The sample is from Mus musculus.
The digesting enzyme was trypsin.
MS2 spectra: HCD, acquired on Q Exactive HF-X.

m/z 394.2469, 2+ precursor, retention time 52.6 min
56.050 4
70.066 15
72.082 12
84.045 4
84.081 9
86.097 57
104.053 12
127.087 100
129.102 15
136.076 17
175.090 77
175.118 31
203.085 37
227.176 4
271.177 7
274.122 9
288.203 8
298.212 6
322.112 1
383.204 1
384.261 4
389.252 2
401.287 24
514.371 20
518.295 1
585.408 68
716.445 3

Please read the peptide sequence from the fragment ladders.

Precursor record: m/z 394.2469 | charge 2+ | neutral mass 786.479 Da.

In the y series, reading runs from the C-terminus and begins at water plus a proton (19.018):
y1 175.118: +156.100 = R
y2 288.203: +113.085 = L/I
y3 401.287: +113.084 = L/I
y4 514.371: +113.084 = L/I
y5 585.408: +71.037 = A
y6 716.445: +131.037 = M
Gap between the last y ion and the whole peptide (MH+): 71.04 = A

b ions, from the N-terminus, starting at a proton (1.007):
b2 203.085: +202.078 = perhaps A + M, or C + V, or D + S, or T + T (order unknown)
b3 274.122: +71.037 = A

Assigned peptide AMAILLR, theoretical mass 786.479 Da. The ladders do not distinguish L from I.

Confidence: firm, 99%
Fragment matches: y1 175.118; y2 288.203; y3 401.287; y4 514.371; y5 585.408; y6 716.445; b2 203.085; b3 274.122; y2-NH3 271.177; y3-NH3 384.261; a2 175.090; int(IL) 227.176; int(AIL) 298.212; immonium L/I 86.097; immonium M 104.053